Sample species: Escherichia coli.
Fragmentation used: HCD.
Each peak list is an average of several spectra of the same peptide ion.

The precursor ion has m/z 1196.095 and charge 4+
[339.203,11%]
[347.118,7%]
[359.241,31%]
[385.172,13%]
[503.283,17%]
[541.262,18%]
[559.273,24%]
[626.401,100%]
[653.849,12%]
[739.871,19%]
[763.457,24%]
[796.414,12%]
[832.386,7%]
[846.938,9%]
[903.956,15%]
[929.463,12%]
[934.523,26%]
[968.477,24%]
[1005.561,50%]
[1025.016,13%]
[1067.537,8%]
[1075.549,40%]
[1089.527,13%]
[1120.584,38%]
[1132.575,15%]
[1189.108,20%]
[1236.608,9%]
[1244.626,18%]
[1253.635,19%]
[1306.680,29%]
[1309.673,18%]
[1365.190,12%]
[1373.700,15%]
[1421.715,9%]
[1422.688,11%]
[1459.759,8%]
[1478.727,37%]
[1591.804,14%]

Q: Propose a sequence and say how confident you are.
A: SDSIGVLC[Carbamidomethyl]SAVFWSQNNGLQLQNLTIENTLGDSVDAGNHPAVALR
Reliability: very strong
Lower-ranked matches: none found

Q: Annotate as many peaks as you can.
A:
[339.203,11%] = int(PAVA)
[347.118,7%] = unknown
[359.241,31%] = y3
[385.172,13%] = b4-H2O
[503.283,17%] = y10 2+
[541.262,18%] = b6-H2O
[559.273,24%] = b6
[626.401,100%] = y6
[653.849,12%] = y13 2+
[739.871,19%] = y15 2+
[763.457,24%] = y7
[796.414,12%] = y16 2+
[832.386,7%] = b8
[846.938,9%] = y17 2+
[903.956,15%] = y18 2+
[929.463,12%] = unknown
[934.523,26%] = y9
[968.477,24%] = y19 2+
[1005.561,50%] = y10
[1025.016,13%] = y20 2+
[1067.537,8%] = unknown
[1075.549,40%] = y21 2+
[1089.527,13%] = b11
[1120.584,38%] = y11
[1132.575,15%] = unknown
[1189.108,20%] = y23 2+
[1236.608,9%] = b12
[1244.626,18%] = y24-NH3 2+
[1253.635,19%] = unknown
[1306.680,29%] = y13
[1309.673,18%] = y25 2+
[1365.190,12%] = y26-NH3 2+
[1373.700,15%] = y26 2+
[1421.715,9%] = y14
[1422.688,11%] = b13
[1459.759,8%] = unknown
[1478.727,37%] = y15
[1591.804,14%] = y16